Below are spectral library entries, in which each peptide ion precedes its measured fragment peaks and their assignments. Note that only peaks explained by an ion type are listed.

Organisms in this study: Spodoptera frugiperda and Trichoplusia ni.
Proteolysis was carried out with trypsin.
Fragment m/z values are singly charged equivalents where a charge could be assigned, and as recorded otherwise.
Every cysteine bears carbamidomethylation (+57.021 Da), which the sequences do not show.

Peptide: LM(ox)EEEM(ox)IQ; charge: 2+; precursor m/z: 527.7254
130.050 47 <y1-NH3>
147.077 100 <y1>
260.161 32 <y2>
261.127 14 <b2>
388.118 13 <int. M(ox)EE-H2O>
406.130 10 <int. M(ox)EE>
519.208 11 <b4>
648.254 30 <b5>
731.296 16 <b6-CH4SO>
795.290 43 <b6>
Match probability: 0.99